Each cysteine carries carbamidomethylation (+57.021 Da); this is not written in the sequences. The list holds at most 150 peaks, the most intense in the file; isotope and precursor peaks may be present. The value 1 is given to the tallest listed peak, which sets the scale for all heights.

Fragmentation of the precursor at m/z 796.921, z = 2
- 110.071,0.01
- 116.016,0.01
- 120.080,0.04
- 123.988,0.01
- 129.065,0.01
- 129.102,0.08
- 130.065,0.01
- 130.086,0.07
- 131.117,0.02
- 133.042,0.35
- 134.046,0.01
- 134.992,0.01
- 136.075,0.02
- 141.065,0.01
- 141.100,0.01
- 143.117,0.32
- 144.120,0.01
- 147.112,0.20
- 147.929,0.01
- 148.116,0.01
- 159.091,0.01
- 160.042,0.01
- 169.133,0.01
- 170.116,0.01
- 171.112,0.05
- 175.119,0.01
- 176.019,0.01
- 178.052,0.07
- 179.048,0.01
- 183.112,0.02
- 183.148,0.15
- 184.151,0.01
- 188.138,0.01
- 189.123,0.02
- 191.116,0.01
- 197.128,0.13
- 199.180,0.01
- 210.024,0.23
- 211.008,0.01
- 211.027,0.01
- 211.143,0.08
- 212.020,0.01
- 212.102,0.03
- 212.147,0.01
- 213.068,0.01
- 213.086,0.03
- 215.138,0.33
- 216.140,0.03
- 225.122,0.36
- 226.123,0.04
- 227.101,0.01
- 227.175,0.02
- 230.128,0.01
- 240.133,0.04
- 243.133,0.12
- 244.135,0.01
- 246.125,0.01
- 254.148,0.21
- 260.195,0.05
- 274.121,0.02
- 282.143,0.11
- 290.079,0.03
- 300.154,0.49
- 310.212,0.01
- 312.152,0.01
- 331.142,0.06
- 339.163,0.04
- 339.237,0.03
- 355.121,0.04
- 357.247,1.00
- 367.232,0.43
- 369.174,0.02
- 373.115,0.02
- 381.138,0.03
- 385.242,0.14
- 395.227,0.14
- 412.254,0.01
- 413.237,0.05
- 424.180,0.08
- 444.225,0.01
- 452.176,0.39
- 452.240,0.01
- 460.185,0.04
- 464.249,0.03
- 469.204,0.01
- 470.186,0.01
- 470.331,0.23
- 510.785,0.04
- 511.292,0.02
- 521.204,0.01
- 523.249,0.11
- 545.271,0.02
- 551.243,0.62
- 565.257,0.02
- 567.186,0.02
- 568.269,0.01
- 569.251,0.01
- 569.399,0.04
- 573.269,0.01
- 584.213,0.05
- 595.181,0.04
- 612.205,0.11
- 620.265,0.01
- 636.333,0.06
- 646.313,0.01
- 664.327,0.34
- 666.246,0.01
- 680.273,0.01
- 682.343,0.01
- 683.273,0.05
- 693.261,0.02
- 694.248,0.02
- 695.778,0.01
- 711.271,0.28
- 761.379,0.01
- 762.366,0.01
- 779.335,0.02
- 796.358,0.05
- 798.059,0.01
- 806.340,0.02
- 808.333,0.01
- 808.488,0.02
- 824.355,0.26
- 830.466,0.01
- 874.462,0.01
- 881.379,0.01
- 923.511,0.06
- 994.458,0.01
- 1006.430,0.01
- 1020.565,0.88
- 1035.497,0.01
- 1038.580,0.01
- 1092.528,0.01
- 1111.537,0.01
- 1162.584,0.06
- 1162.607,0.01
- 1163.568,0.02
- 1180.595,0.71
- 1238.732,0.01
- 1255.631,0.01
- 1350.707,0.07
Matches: {"ELGICPDD[Dehydrated]AAVIPIK": "favoured, 70%", "ELGICPD[Dehydrated]DAAVIPIK": "outside chance, 15%"}
Protein: Prolactin-inducible protein (PIP, P12273)
Location: 119-133
Protein's organism: Homo sapiens
Peak identities (first sequence): 357.25 [y3]; 1020.57 [y10]; 1180.60 [y11]; 551.24 [int PDD[Dehydrated]AAV]; 300.15 [b3]; 452.18 [int PDD[Dehydrated]AA]; 225.12 [b2-H2O]; 133.04 [imm(C(cam))]; 215.14 [a2]; 143.12 [int LG-CO]; 470.33 [y4]; 147.11 [y1]; 183.15 [int IP-CO]; 395.23 [b4-H2O]; 385.24 [a4]; 243.13 [b2]; 282.14 [b3-H2O]; 211.14 [int IP]; 129.10 [y1-H2O]; 130.09 [y1-NH3]; 1350.71 [y13]; 331.14 [int GIC]; 1162.58 [y11-H2O]; 923.51 [y9]; 260.20 [y2]; 413.24 [b4]; 171.11 [int LG]; 569.40 [y5]; 510.79 [y10++]; 226.12 [b2-H2O isotope]; 339.16 [int D[Dehydrated]AAV]; 355.12 [int DD[Dehydrated]AA]; 339.24 [y3-H2O]; 216.14 [a2 isotope]; 381.14 [int PDD[Dehydrated]A]; 213.09 [int PD]; 373.12 [int CPD]; 545.27 [a5]; 274.12 [int IC]; 808.49 [y8]; 1163.57 [y11-NH3]; 212.15 [int IP isotope]; 246.13 [int IC-CO]; 148.12 [y1 isotope]; 244.14 [b2 isotope]; 134.05 [imm(C(cam)) isotope]; 310.21 [int VIP]; 444.23 [int LGIC]; 573.27 [b5]; 184.15 [int IP-CO isotope]; 1006.43 [b10-H2O]; 144.12 [int LG-CO isotope]

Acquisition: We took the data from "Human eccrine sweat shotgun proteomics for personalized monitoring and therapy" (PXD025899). This sample is of Homo sapiens origin. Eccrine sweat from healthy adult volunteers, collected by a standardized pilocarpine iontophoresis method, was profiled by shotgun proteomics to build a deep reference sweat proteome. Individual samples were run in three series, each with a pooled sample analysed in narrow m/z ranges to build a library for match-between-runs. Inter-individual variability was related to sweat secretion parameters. Sample conditions: material: eccrine sweat; clinical group: healthy. Proteins were proteolysed with trypsin. Spectra from Q Exactive Plus. Fragment m/z values are singly charged equivalents where a charge could be assigned, and as recorded otherwise.